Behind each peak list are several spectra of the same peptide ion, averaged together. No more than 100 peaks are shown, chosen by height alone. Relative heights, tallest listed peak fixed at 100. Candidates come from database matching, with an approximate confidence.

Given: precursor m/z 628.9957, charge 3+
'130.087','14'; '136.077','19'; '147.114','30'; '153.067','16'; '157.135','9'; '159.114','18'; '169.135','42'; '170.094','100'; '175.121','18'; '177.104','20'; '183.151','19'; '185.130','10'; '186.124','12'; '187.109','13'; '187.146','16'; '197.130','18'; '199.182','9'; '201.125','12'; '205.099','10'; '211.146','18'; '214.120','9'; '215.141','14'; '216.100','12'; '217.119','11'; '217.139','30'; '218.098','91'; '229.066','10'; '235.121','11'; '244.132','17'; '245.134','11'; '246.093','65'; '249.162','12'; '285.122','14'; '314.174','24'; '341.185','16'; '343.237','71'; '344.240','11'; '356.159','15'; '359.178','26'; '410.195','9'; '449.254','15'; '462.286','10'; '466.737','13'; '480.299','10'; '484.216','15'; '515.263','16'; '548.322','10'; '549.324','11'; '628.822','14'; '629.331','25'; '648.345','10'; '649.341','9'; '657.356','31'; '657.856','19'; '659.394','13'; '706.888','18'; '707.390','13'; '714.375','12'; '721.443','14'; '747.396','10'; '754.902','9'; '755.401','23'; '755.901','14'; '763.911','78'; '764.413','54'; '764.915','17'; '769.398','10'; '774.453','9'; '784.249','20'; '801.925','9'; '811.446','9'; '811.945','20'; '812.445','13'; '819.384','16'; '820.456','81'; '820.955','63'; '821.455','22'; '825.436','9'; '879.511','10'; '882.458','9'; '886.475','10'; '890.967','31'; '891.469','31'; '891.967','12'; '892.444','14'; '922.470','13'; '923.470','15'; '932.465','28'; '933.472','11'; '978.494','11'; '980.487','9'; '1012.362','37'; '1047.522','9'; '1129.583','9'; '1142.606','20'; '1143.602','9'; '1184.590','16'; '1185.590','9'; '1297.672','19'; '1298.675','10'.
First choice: NMINVALNNGTLQHPVK and a sodium ion in place of a proton (+21.982 Da), position not fixed by the fragments
Probability correct: 90%
Protein's organism: Escherichia coli
Peak annotations:
218.098 → a2
820.456 → y15^2
763.911 → y14^2
246.093 → b2
820.955 → y15^2 13C
764.413 → y14^2 13C
657.356 → y12^2
359.178 → b3
755.401 → y14-17^2
821.455 → y15^2 13C2
811.945 → y15-17^2
657.856 → y12^2 13C
706.888 → y13^2
764.915 → y14^2 13C2
755.901 → y14-17^2 13C
707.390 → y13^2 13C
812.445 → y15-17^2 13C
648.345 → y12-18^2
229.066 → b2-17
811.446 → y15-18^2
754.902 → y14-18^2
1129.583 → y10

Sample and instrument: Derived from Escherichia coli. The method of fragmentation was HCD.